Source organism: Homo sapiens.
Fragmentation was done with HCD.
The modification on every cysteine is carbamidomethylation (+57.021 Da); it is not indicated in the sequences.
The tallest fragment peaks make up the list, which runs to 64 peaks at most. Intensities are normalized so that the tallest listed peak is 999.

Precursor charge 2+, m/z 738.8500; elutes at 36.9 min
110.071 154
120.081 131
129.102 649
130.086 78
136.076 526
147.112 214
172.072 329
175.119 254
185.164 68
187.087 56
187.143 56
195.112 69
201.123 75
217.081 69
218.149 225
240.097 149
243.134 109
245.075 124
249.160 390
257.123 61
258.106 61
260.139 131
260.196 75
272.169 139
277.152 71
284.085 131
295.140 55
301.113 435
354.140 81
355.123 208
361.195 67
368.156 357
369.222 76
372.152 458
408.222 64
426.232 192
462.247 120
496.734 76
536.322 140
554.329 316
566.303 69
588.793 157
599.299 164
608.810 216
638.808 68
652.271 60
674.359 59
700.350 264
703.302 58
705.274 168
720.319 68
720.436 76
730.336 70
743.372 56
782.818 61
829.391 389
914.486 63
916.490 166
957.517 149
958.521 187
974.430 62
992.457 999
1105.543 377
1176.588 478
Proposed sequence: NGEAIYETHTWR 99%
Modifications: none | Molecular formula: C65H93N19O21 | Precursor error: +4.1 ppm | Matched intensity: 59% | Bonds covered: 10 of 11 | Source protein: Plasma alpha-L-fucosidase (FUCA2, Q9BTY2) | Protein positions: 363-374 | Taxon: Homo sapiens | Precursor neutral mass: 1475.685 Da | Stretches of unproven order: N1-G2
Peak annotations:
992.457: y7
136.076: immonium Y
1176.588: y9
372.152: b4
301.113: b3
249.160: int. IY-CO
829.391: y6
1105.543: y8
368.156: int. ETH
172.072: b2
700.350: y5
175.119: y1
355.123: b4-NH3
599.299: y4
588.793: y9++
110.071: immonium H
240.097: int. GEA-H2O
284.085: b3-NH3
462.247: y3
354.140: b4-H2O
496.734: y7++
277.152: int. IY
730.336: p-NH3++
361.195: y2
258.106: int. GEA